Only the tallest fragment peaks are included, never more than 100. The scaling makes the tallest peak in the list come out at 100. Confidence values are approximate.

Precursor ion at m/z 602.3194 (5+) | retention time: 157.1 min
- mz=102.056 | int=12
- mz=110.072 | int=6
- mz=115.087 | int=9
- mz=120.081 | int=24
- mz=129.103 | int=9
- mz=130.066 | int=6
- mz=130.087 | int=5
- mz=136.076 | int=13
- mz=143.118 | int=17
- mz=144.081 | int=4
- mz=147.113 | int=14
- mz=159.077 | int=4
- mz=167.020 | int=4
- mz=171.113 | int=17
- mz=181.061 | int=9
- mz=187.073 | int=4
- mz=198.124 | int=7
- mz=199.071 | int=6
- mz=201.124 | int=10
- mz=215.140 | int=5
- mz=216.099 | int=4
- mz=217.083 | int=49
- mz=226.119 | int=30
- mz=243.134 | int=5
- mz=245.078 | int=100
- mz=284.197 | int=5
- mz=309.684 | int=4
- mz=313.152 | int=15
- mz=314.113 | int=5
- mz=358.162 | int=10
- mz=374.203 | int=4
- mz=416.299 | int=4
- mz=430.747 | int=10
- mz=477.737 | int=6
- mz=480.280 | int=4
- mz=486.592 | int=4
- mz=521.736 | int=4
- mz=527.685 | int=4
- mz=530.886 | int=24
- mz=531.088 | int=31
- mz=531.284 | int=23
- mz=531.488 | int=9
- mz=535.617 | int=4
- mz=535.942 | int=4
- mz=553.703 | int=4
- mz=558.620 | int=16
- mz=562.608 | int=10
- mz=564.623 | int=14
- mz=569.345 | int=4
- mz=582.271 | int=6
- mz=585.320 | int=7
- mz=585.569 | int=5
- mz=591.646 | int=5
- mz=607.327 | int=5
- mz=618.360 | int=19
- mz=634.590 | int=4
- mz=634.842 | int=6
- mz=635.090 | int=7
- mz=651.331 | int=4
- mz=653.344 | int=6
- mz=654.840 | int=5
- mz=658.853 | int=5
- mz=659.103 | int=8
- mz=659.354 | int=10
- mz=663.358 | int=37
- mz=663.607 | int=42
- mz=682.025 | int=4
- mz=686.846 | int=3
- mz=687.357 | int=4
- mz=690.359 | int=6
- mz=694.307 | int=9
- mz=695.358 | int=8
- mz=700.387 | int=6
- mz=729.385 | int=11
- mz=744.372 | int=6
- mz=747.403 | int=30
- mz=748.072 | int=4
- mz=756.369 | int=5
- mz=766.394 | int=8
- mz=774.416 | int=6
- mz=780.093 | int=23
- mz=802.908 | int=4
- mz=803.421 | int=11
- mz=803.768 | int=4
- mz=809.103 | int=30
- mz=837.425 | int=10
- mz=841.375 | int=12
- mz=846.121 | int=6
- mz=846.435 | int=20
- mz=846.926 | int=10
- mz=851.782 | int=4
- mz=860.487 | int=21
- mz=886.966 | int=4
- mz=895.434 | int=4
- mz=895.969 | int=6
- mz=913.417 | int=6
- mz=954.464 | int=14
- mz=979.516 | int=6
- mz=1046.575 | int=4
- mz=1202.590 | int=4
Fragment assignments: 102.056 = E immonium, 110.072 = H immonium, 120.081 = F immonium, 129.103 = y1-H2O, 130.087 = y1-NH3, 147.113 = y1, 217.083 = a2, 245.078 = b2, 284.197 = int GLI, 309.684 = y5²⁺, 313.152 = int PQS, 358.162 = b3, 374.203 = y6²⁺, 416.299 = y3, 430.747 = y7²⁺, 480.280 = y8²⁺, 530.886 = y24⁵⁺, 531.088 = y24⁵⁺ M+1, 531.284 = y24⁵⁺ M+2, 531.488 = y24⁵⁺ M+3, 618.360 = y5, 653.344 = y17³⁺, 690.359 = y12²⁺, 729.385 = y6-H2O, 747.403 = y6, 780.093 = y21³⁺, 809.103 = y22³⁺, 851.782 = y23³⁺, 860.487 = y7, 979.516 = y17²⁺
Best candidate: DELPQSPGLIHGREVGEFSVLESDRLK (99%)
Formula: C131H211N37O44
Calculated mass: 3006.5411 Da
Mass error: +6.5 ppm
Share of listed intensity explained: 48%
Bonds covered: 13 of 26
Species: Homo sapiens

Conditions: Sample from Homo sapiens. Recorded for this sample: material: colorectal tissue, microdissected cells (FFPE); clinical group: normal mucosa. Proteins were digested with trypsin. The data were collected using HCD fragmentation.